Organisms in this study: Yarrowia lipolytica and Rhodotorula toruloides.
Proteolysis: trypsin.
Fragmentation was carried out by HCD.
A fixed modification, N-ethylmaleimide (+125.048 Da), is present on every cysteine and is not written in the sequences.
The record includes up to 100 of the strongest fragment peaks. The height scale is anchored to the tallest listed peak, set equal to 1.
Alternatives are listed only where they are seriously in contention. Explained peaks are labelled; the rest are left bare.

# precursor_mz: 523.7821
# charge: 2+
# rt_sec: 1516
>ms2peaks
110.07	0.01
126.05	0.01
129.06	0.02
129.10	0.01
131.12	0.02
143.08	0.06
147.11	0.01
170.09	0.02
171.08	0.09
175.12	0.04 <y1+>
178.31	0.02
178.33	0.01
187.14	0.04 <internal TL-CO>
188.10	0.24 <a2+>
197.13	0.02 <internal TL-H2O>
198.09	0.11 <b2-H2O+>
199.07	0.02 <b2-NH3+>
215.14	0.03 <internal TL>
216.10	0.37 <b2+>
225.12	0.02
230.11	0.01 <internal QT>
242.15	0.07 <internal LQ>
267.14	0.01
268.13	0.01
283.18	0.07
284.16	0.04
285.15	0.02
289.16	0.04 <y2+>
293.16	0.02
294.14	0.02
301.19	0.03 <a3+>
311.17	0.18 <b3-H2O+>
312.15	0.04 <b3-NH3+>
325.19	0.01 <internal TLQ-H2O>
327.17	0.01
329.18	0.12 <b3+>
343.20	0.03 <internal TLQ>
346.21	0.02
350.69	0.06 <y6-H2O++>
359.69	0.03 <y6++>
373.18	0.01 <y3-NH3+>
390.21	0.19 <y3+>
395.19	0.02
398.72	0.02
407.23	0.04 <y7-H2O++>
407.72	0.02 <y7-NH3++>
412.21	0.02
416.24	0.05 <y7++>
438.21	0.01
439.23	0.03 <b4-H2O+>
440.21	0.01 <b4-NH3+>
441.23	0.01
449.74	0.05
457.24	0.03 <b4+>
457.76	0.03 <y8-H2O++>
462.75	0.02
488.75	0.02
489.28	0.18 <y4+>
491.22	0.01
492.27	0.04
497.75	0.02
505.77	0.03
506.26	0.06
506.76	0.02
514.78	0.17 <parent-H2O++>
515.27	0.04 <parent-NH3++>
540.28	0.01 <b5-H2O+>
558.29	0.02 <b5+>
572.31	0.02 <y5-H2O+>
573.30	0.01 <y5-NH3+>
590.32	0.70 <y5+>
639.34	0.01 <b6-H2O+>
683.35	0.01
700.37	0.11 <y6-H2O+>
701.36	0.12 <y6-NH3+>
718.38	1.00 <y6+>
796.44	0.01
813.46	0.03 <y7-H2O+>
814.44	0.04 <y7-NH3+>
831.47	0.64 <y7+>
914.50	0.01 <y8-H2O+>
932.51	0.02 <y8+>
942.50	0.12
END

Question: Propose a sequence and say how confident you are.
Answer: NTLQTVTNR (99%)

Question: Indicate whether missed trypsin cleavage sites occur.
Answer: None.

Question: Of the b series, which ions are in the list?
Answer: b2, b3, b4 and b5.

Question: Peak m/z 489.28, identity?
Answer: The ion y4+ accounts for m/z 489.28: the last 4 residues (VTNR), charge 1+.

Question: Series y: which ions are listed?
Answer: y1, y2, y3, y4, y5, y6, y7 and y8.